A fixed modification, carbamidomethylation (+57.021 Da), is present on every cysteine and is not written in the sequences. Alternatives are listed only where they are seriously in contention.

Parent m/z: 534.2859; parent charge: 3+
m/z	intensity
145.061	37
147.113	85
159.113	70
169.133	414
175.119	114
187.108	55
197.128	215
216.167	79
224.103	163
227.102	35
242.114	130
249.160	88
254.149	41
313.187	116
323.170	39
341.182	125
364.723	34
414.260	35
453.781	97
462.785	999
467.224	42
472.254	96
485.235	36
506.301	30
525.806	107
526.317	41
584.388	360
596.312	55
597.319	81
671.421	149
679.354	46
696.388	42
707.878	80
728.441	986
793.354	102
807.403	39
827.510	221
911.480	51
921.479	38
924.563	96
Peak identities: y1 147.113, y12²⁺ 707.878, y12³⁺ 472.254, b2 187.108, a2 159.113
Peptide: VSPEAVKKEEELDK
Probability correct: 60%
Neutral mass: 1599.836 Da
Likely interfering peptide: GSPVGSPALKR/2 at m/z 534.81, with b2 145.061, y1 175.119, b3 242.114, b4 341.182, b6 485.235, y5 584.388, y6 671.421, y7 728.441, y8 827.510, y9 924.563

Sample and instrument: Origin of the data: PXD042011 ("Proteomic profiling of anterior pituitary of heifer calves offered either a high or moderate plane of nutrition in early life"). Derived from Bos taurus. Conditions of this sample: material: anterior pituitary; time: 21 weeks of age. The digest was prepared with trypsin. Peptides were fragmented with HCD and the spectra were recorded on Q Exactive HF.